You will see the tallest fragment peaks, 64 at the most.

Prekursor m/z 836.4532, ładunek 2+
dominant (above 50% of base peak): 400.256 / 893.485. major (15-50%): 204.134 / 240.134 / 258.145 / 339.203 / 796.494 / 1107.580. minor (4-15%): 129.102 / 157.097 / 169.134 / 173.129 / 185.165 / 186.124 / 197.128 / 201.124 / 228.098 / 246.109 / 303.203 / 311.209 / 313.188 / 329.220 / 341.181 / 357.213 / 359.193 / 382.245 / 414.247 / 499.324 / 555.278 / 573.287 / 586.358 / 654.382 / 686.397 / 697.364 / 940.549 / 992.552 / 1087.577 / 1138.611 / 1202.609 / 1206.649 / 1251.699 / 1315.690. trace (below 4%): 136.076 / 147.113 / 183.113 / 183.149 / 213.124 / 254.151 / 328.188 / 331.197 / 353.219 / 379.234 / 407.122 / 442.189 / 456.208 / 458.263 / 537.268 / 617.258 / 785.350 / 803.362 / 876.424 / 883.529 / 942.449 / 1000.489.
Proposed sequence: GVTVIDM[Oxidation]GSPISVPVGK
Match probability: 99%
Chemical formula: C73H126N18O24S; Theoretical neutral mass: 1670.8913 Da; Error: +0.3 ppm; Matched intensity: 63%; Protein match: ATP synthase subunit beta (atpB, A0A6B7ILI1); Measured neutral mass: 1670.892 Da
Peak assignments: 147.11: y1, 204.13: y2, 303.20: y3, 400.26: y4, 499.32: y5, 586.36: y6, 796.49: y8, 883.53: y9, 940.55: y10, 1087.58: y11, 1202.61: y12, 1315.69: y13, 157.10: b2, 258.15: b3, 357.21: b4, 186.12: y2-H2O, 382.25: y4-H2O, 1138.61: y12-CH4SO, 1251.70: y13-CH4SO, 240.13: b3-H2O, 339.20: b4-H2O, 129.10: a2, 329.22: a4, 169.13: internal VP-CO, 173.13: internal VT-CO, 183.11: internal VT-H2O, 197.13: internal VP, 201.12: internal VT, 254.15: internal PVG, 328.19: internal VID, 353.22: internal VPVG, 407.12: internal DM[Oxidation]GS

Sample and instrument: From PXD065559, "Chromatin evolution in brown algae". Sample conditions: organism: Undaria pinnatifida; medium: Provasoli enriched seawater; extract: acid-extracted histones, in-gel trypsin digest; method: Orbitrap Astral, data-dependent acquisition. The peptides come from proteins digested with trypsin. The data were collected using HCD fragmentation.